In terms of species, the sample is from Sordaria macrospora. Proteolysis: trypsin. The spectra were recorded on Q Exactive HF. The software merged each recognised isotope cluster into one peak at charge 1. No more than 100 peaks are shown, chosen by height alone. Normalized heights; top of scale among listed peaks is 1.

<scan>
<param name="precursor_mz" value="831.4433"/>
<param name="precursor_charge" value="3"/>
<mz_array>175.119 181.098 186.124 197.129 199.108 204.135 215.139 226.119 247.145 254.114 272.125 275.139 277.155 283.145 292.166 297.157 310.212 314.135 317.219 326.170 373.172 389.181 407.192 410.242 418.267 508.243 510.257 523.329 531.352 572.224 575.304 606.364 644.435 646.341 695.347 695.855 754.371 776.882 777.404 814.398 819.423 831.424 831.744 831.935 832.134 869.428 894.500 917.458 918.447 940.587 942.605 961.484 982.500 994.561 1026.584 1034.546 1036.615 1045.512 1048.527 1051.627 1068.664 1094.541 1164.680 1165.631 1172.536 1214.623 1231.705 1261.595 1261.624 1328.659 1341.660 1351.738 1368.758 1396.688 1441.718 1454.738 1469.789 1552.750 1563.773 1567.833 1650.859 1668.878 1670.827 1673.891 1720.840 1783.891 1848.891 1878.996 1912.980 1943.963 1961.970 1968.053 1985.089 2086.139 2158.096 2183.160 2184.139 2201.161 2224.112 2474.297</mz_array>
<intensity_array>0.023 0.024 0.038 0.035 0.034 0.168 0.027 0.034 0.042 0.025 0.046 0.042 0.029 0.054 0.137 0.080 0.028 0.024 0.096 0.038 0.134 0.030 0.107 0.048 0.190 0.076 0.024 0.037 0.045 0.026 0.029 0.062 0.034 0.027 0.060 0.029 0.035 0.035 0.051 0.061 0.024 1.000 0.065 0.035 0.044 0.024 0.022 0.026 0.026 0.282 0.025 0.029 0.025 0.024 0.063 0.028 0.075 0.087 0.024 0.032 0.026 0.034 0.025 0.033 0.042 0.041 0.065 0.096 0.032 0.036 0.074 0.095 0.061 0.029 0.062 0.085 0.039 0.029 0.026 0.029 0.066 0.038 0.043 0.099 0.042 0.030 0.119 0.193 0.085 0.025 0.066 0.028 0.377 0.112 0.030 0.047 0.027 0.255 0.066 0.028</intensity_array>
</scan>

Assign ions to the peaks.
204.135  y_2 +GK
317.219  y_3 +I
418.267  y_4 +T
531.352  y_5 +I
644.435  y_6 +L
940.587  y_9 +PAQ
1231.705  y_11 +YQ
1368.758  y_12 +H
1673.891  y_15 +GFT
1985.089  y_18 +PTL
2086.139  y_19 +T
2201.161  y_20 +D
292.166  b_2 +YK
407.192  b_3 +D
508.243  b_4 +T
819.423  b_7 +PTL
1261.624  b_11
1552.750  b_13 +YQ
776.882  b_13++
1720.840  b_15 +PA
1848.891  b_16 +Q
1961.970  b_17 +L
186.124  y_2-H2O
1051.627  y_10-NH3
1351.738  y_12-NH3
1968.053  y_18-NH3
2183.160  y_20-H2O
275.139  b_2-NH3
389.181  b_3-H2O
1943.963  b_17-H2O
2158.096  b_19-H2O
181.098  int(TP-H2O)
197.129  int(TL-H2O)
199.108  int(TP)
215.139  int(TL)
226.119  int(QP)
297.157  int(QPA)
314.135  int(DTP)
410.242  int(PAQL)

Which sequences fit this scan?
YKDTPTLGFTHYQPAQLITIGK, probability 0.99

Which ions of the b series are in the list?
b2, b3, b4, b7, b11, b13, b15, b16 and b17.

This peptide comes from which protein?
Adenylosuccinate lyase (SMACR_05360, A0A8S8ZNG2), residues 145 to 166.

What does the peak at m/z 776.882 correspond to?
What appears at m/z 776.882 is b_13++, namely the first 13 residues (YKDTPTLGFTHYQ), charge 2+.